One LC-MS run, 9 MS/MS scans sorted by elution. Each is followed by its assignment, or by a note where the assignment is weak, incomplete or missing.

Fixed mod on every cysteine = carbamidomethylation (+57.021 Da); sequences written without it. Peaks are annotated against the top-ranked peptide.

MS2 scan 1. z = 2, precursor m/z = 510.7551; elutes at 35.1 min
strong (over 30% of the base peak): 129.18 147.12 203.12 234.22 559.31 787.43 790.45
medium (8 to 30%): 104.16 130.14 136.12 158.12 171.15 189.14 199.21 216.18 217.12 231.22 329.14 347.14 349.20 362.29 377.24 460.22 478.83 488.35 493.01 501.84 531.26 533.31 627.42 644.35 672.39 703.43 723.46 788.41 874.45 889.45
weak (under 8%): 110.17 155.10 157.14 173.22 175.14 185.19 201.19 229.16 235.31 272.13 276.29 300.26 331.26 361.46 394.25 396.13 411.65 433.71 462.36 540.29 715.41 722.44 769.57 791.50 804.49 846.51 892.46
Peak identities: 147.12: y1 | 234.22: y2 | 349.20: y3 | 462.36: y4 | 533.31: y5 | 703.43: y7 | 804.49: y8 | 488.35: b5 | 559.31: b6 | 672.39: b7 | 787.43: b8 | 874.45: b9 | 129.18: y1-H2O | 216.18: y2-H2O | 331.26: y3-H2O | 199.21: b2-H2O | 300.26: b3-H2O | 189.14: a2 | 347.14: a4 | 460.22: a5 | 644.35: a7 | 846.51: a9 | 501.84: prec-H2O++ | 788.41: b8 iso1
Peptide call: M(ox)S(-h2o)TGLALDSK
Estimated probability: 85%
Molecular formula: C42H73N11O16S | Matched intensity: 54% | Measured neutral mass: 1019.496 Da

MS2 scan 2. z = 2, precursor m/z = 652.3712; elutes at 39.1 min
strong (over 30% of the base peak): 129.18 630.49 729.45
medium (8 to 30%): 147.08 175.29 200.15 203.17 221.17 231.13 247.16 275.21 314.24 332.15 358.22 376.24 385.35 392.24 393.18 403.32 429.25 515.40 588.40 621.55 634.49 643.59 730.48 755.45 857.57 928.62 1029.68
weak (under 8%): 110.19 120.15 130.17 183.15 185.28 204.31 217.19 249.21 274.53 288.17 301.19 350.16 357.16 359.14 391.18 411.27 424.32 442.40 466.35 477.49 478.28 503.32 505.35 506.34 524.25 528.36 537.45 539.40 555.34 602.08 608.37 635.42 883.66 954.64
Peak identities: 175.29: y1 | 503.32: y4 | 729.45: y6 | 857.57: y7 | 928.62: y8 | 1029.68: y9 | 515.40: y9++ | 275.21: b2 | 376.24: b3 | 385.35: y3-NH3 | 358.22: b3-H2O | 429.25: b4-H2O | 247.16: a2 | 643.59: prec-H2O++ | 120.15: imm F | 730.48: y6 iso1
Peptide call: (+26)-TFTAKPETVKR
Estimated probability: 80%
Measured neutral mass: 1302.728 Da

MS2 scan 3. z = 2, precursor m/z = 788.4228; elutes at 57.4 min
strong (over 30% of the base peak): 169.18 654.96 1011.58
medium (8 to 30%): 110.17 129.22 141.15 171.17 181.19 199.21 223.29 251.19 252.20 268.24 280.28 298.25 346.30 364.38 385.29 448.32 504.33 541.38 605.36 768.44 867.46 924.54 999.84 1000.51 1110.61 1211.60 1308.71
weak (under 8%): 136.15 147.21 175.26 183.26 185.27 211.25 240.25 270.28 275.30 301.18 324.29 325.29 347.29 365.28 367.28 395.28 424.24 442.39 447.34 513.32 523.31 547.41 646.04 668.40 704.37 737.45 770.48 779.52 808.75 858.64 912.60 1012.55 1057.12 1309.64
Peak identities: 147.21: y1 | 275.30: y2 | 346.30: y3 | 447.34: y4 | 504.33: y5 | 605.36: y6 | 768.44: y7 | 867.46: y8 | 924.54: y9 | 1011.58: y10 | 1110.61: y11 | 1211.60: y12 | 1308.71: y13 | 654.96: y13++ | 704.37: y14++ | 169.18: b2 | 268.24: b3 | 365.28: b4 | 129.22: y1-H2O | 251.19: b3-NH3 | 448.32: b5-H2O | 547.41: b6-H2O | 141.15: a2 | 240.25: a3 | 779.52: prec-H2O++ | 136.15: imm Y | 1012.55: y10 iso1 | 1309.64: y13 iso1
Peptide call: (+26)-AAVPTVSGVYTGTAQK
Estimated probability: 75%
Measured neutral mass: 1574.831 Da

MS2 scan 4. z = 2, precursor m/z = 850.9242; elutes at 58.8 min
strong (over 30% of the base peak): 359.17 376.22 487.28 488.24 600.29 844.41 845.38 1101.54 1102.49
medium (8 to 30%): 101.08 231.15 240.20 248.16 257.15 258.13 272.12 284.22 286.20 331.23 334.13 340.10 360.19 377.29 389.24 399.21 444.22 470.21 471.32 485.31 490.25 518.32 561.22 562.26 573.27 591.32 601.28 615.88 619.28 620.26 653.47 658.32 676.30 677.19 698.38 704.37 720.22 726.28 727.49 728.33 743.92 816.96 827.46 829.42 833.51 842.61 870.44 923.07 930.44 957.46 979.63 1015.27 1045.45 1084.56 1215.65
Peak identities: 284.22: y2 | 399.21: y3 | 562.26: y4 | 619.28: y5 | 844.41: y7 | 957.46: y8 | 1101.54: y10 | 231.15: b2 | 359.17: b3 | 487.28: b4 | 600.29: b5 | 470.21: b4-NH3 | 726.28: b7-H2O | 331.23: a3 | 829.42: a8 | 360.19: b3 iso1 | 620.26: y5 iso1
Peptide call: (+26)-FGQQLGSLPQGYDHK
Estimated probability: 85%
Matched intensity: 37% | Measured neutral mass: 1699.834 Da

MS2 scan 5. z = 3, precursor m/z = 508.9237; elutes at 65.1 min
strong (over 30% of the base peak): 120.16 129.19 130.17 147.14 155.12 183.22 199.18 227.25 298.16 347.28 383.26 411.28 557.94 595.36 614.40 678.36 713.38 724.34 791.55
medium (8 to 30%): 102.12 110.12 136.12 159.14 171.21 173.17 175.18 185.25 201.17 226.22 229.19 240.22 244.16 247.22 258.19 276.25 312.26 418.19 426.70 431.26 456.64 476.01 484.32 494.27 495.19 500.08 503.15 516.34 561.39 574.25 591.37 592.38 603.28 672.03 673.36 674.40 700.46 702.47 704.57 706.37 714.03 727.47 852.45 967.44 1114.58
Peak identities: 147.14: y1 | 276.25: y2 | 347.28: y3 | 494.27: y4 | 595.36: y5 | 724.34: y6 | 852.45: y7 | 426.70: y7++ | 967.44: y8 | 484.32: y8++ | 1114.58: y9 | 557.94: y9++ | 614.40: y10++ | 672.03: y11++ | 700.46: y12++ | 183.22: b2 | 298.16: b3 | 411.28: b4 | 673.36: b6 | 516.34: b9++ | 129.19: y1-H2O | 258.19: y2-H2O | 706.37: y6-H2O | 155.12: a2 | 383.26: a4 | 503.15: prec-H2O+++ | 120.16: imm F | 495.19: y4 iso1
Peptide call: (+26)-VGDLFDKETFAEK
Estimated probability: 85%
Matched intensity: 57% | Measured neutral mass: 1523.749 Da

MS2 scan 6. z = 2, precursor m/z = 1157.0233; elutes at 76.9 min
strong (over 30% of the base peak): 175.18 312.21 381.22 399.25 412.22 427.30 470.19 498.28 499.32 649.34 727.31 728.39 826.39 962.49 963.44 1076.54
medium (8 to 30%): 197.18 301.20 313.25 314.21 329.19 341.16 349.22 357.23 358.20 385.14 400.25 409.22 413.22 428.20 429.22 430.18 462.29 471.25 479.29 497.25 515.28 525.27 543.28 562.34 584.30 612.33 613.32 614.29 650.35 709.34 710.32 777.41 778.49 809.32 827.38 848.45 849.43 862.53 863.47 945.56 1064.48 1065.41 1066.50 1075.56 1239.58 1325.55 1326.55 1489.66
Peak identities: 175.18: y1 | 349.22: y3 | 462.29: y4 | 862.53: y8 | 1064.48: y10 | 358.20: b4 | 429.22: b5 | 341.16: b4-NH3 | 412.22: b5-NH3 | 525.27: b6-NH3 | 413.22: b5-NH3 iso1
Peptide call: N(deam)GANAIYSGASEIAMGNNDLSSR
Estimated probability: 50%
Lower-ranked matches: NGAN(deam)AIYSGASEIAMGNNDLSSR [10%]
Too few site-determining ions to place the modification firmly.
Measured neutral mass: 2312.032 Da

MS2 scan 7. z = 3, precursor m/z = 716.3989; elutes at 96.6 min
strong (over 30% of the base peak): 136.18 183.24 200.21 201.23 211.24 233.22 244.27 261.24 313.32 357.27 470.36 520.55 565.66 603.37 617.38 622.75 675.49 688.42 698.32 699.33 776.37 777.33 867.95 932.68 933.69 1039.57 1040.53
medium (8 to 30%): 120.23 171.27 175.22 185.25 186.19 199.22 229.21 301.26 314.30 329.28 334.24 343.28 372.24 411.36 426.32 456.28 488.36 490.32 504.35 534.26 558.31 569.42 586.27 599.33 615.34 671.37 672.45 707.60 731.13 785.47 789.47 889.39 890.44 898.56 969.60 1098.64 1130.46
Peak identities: no assignments
Peptide call: no confident match
Measured neutral mass: 2146.175 Da

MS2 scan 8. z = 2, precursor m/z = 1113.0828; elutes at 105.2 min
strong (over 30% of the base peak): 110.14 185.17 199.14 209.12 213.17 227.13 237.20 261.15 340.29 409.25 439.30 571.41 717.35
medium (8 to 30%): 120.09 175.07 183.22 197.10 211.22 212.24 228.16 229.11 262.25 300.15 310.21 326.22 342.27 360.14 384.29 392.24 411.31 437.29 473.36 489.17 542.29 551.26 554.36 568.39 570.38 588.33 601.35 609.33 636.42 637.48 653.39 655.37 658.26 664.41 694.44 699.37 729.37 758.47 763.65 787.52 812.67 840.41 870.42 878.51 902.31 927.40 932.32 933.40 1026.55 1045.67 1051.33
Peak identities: 261.15: y2 | 360.14: y3 | 227.13: b2 | 340.29: b3 | 439.30: b4 | 568.39: b5 | 655.37: b6 | 840.41: b8 | 554.36: y5-H2O | 209.12: b2-H2O | 694.44: b7-H2O | 199.14: a2 | 411.31: a4 | 120.09: imm F
Peptide call: (ac)-AILVESGQPVEFDEPLVVIE
Estimated probability: 40%
Measured neutral mass: 2224.151 Da

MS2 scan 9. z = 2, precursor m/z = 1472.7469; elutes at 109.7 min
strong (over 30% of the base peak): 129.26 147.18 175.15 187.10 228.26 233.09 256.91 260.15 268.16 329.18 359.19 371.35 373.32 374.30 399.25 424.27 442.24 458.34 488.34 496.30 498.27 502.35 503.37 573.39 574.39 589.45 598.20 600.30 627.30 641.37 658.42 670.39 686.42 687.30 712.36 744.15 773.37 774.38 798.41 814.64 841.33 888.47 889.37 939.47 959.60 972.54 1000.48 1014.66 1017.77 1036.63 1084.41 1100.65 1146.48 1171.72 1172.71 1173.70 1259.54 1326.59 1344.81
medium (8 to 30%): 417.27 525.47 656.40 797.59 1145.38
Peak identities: 147.18: y1 | 359.19: y3 | 488.34: y4 | 686.42: y6 | 773.37: y7 | 598.20: b6 | 268.16: b3-NH3 | 797.59: b8-NH3 | 228.26: b2 or y2-H2O | 687.30: y6 iso1 | 774.38: y7 iso1
Peptide call: NLGTLVSETRNPQ(deam)TMDLDALSTPELVK as its M+1 isotope
Estimated probability: 20%
Lower-ranked matches: NLGTLVSETRN(deam)PQTMDLDALSTPELVK as its M+1 isotope [10%]
Measured neutral mass: 2943.479 Da (M+1 peak)

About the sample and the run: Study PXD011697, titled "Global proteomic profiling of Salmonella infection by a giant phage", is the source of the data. The sample analysed here came from Salmonella phage SPN3US. Sample details: material: cells; medium: M9CA medium with glucose. The proteins underwent trypsin digestion. Acquisition instrument: Orbitrap Fusion Lumos. Fragments were measured at unit resolution, so match them within 0.5 m/z.